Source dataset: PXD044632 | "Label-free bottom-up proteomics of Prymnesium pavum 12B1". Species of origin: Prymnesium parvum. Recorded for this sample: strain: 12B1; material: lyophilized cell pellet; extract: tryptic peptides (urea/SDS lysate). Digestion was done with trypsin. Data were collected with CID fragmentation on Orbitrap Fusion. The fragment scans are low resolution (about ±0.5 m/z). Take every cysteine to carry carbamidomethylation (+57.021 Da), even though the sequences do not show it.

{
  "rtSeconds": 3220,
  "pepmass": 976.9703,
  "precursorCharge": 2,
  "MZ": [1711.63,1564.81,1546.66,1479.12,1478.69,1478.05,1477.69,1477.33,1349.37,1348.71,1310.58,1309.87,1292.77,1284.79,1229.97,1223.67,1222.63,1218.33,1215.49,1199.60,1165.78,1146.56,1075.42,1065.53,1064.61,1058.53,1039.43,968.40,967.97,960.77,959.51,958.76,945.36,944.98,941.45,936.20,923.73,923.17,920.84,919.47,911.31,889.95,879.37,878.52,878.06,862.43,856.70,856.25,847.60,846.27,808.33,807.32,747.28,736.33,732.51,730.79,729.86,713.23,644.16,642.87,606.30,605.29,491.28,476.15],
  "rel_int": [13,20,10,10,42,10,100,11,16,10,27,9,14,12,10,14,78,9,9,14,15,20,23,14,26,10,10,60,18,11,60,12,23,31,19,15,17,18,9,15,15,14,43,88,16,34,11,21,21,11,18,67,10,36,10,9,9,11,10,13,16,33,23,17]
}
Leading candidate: LQM(+15.99)SPASGTSVAAMNSGTVK (very high)
Formula: C79H137N23O30S2
Calculated mass: 1951.9343 Da
Share of listed intensity explained: 56%
Backbone bonds with an ion: 10 of 19
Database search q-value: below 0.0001
Protein: AP-1 complex subunit gamma (AB1Y20_000295, A0AB34K4Y2)
Position in protein: 761-780
Neutral mass: 1951.926 Da
Residues whose order the peaks leave open: L1-Q2, P5-S7, G8-T9, S10-V11, S16-K20
Fragment assignments:
476.15  b4+
491.28  y5+
605.29  y6+
606.30  y6+ isotope
736.33  y7+
807.32  y8+
808.33  y8+ isotope
856.70  y18++
878.52  y9+
879.37  y9+ isotope
959.51  b10-NH3+ or y10-H2O+
968.40  precursor-H2O++
1058.53  b11-NH3+
1064.61  y11+
1065.53  y11+ isotope
1075.42  b11+
1146.56  b12+
1199.60  b13-H2O+
1222.63  y13+
1223.67  y13+ isotope
1348.71  b14+
1477.69  y16+
1564.81  y17+